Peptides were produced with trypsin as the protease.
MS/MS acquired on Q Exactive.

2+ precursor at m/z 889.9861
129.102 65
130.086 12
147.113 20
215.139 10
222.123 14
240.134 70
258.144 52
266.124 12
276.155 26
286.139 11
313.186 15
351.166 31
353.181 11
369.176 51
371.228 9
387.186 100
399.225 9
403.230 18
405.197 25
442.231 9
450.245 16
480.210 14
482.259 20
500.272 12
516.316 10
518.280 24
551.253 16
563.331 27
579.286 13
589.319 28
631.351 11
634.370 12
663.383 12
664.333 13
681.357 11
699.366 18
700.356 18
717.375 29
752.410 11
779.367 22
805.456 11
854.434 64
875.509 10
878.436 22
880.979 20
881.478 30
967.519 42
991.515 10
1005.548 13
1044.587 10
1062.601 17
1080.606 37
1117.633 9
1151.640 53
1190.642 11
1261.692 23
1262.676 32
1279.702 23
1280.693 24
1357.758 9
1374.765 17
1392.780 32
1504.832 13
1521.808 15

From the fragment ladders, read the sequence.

With a charge of 2+, the precursor at m/z 889.9861 amounts to 1777.958 Da as a neutral molecule.

y series, read from the C-terminus, beginning at water plus a proton (19.018):
y1 147.113: +128.095 = K
y2 276.155: +129.042 = E
y3 405.197: +129.042 = E
y4 518.280: +113.083 = L/I
y5 589.319: +71.039 = A
y6 717.375: +128.056 = Q
y7 854.434: +137.059 = H
y8 967.519: +113.085 = L/I
y9 1080.606: +113.087 = L/I
y10 1151.640: +71.034 = A
y11 1279.702: +128.062 = Q
y12 1392.780: +113.078 = L/I
y13 1521.808: +129.028 = E
MH+ minus the last y ion: 257.16 = a gap that may be E + K, or R + T (this step gives no order)

The b series is read from the N-terminus and starts from a proton (1.007):
b2 258.144: +257.137 = a gap that may be E + K, or R + T (this step gives no order)
b3 387.186: +129.042 = E
b4 500.272: +113.086 = L/I
b6 699.366: +199.094 = a gap that may be A + Q (this step gives no order)
b ion 1062.601: +363.235 = a gap (residues unknown)
b ion 1190.642: +128.041 = Q
b ion 1261.692: +71.050 = A
b ion 1374.765: +113.073 = L/I
Remaining mass between the last b ion and MH+ - H2O: 386.19 = a gap (residues unknown)

The steps fix [gap 257.137]ELQALLHQALEEK, where a mass stands for residues that they leave open. Read L as L or I.

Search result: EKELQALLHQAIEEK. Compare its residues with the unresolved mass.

EK weighs 257.138, for the gap of 257.137.
Calculated mass 1777.957 Da; observed 1777.958 Da.

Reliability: high, 99%
Marked peaks: y1-H2O = 129.102, y1-NH3 = 130.086, y1 = 147.113, b2-H2O = 240.134, b2 = 258.144, internal HQ = 266.124, y2 = 276.155, internal LQA = 313.186, b3-H2O = 369.176, internal KEL = 371.228, b3 = 387.186, y3 = 405.197, internal ELQA = 442.231, internal LHQA = 450.245, b4-H2O = 482.259, b4 = 500.272, y4 = 518.280, y5 = 589.319, b11++ = 631.351, b6-H2O = 681.357, b6 = 699.366, y6-NH3 = 700.356, y6 = 717.375, b13++ = 752.410, y7 = 854.434, precursor-H2O++ = 880.979, precursor-NH3++ = 881.478, y8 = 967.519, b9-H2O = 1044.587, b9 = 1062.601, y9 = 1080.606, y10 = 1151.640, b10 = 1190.642, b11 = 1261.692, y11-NH3 = 1262.676, y11 = 1279.702, b12-NH3 = 1357.758, b12 = 1374.765, y12 = 1392.780, y13 = 1521.808